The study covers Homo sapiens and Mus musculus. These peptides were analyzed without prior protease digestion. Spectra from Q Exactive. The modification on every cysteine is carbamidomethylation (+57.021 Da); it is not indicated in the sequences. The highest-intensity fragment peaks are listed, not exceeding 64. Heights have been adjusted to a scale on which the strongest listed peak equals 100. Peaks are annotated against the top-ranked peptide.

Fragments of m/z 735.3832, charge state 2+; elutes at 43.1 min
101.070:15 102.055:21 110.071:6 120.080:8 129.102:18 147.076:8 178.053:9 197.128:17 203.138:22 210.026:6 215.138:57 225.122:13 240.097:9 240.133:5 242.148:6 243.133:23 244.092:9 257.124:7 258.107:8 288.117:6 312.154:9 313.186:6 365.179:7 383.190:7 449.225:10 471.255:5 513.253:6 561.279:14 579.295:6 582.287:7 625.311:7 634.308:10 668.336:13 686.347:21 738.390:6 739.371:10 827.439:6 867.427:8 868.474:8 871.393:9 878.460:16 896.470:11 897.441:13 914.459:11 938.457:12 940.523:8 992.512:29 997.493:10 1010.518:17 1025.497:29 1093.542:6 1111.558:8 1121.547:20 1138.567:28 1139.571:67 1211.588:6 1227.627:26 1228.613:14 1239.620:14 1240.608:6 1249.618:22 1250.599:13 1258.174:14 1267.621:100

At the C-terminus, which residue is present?
Alanine, i.e. A.

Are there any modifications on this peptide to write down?
None to report.

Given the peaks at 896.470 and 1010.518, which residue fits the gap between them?
The gap comes to 114.048. The residue that fits is asparagine (N), residue mass 114.043.

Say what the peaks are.
203.138 (y2), 940.523 (y8), 1227.627 (y11), 243.133 (b2), 686.347 (b6), 896.470 (b8), 1010.518 (b9), 1139.571 (b10), 1267.621 (b11), 634.308 (b11^2), 313.186 (y3-H2O), 225.122 (b2-H2O), 312.154 (b3-H2O), 383.190 (b4-H2O), 668.336 (b6-H2O), 878.460 (b8-H2O), 992.512 (b9-H2O), 1121.547 (b10-H2O), 561.279 (b10-H2O^2), 1249.618 (b11-H2O), 1250.599 (b11-NH3), 625.311 (b11-H2O^2), 102.055 (a1), 215.138 (a2), 868.474 (a8), 1111.558 (a10), 1239.620 (a11), 240.097 (EQ-H2O internal), 242.148 (QI internal), 244.092 (NE internal), 258.107 (EQ internal), 288.117 (SAE internal), 582.287 (PLNEQ internal), 101.070 (immonium Q), 1228.613 (y11 isotope), 1240.608 (a11 isotope)

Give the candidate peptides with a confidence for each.
ELSAERPLNEQIA (0.99)

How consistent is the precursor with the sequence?
With a calculated m/z of 735.3834, the error comes to -0.2 ppm.